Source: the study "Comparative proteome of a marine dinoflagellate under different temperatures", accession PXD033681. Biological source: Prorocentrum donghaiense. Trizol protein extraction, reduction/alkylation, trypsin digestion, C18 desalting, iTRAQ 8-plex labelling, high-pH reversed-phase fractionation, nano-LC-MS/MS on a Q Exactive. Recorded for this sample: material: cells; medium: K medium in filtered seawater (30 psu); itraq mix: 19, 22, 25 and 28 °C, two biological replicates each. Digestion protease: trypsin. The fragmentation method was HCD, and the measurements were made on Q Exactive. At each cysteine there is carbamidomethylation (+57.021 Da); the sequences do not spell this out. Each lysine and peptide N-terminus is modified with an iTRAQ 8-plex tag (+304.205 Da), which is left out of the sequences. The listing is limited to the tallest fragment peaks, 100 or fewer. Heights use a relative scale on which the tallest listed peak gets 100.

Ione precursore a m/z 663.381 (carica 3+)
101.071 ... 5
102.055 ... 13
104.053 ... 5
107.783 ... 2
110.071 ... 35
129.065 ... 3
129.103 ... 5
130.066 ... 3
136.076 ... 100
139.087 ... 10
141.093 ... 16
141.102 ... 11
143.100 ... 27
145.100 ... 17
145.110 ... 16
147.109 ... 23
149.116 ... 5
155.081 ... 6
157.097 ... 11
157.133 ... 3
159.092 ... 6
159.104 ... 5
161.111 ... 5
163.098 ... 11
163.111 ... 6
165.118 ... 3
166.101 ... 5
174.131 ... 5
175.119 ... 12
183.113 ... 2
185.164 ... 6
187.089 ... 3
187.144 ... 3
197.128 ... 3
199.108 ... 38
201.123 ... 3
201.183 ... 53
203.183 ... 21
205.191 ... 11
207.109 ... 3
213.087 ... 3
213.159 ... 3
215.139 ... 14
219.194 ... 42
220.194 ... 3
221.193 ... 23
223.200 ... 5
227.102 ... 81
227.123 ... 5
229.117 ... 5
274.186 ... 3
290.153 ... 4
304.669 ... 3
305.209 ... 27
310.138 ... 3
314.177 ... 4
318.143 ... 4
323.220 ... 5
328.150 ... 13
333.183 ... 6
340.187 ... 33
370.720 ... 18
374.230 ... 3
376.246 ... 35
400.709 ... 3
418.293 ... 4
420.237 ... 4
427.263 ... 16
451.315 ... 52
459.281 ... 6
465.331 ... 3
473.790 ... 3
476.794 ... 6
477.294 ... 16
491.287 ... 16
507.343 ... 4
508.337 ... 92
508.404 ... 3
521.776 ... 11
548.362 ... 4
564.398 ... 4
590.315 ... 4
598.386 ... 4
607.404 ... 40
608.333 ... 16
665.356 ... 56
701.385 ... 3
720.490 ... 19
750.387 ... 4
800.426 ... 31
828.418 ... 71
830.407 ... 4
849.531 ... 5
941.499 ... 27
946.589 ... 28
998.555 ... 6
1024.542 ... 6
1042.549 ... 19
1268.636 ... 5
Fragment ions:
mz,ion
451.315,y1
508.337,y2
607.404,y3
720.490,y4
849.531,y5
946.589,y6
473.790,y6^2+
376.246,b1
477.294,b2
608.333,b3
665.356,b4
828.418,b5
941.499,b6
1042.549,b7
1268.636,b9
459.281,b2-H2O
1024.542,b7-H2O
800.426,a5
129.103,VG-CO internal
157.097,VG internal
185.164,LV-CO internal
187.144,IT-CO internal
197.128,IT-H2O internal
199.108,TP internal
213.159,LV internal
215.139,IT internal
227.102,PE internal
310.138,TPE-H2O internal
328.150,TPE internal
340.187,PEL internal
102.055,imm. E
104.053,imm. M
136.076,imm. Y
305.209,cleaved tag
Candidates, best first:
1. ATMGYITPELVGK (near certain)
Modifications: only the fixed ones; Molecular formula: C76[13C]14H150N20[15N]2O25S; Calculated monoisotopic mass: 1987.1274 Da; Intensity explained: 61%; Measured neutral mass: 1987.121 Da; Order not shown by the fragments: none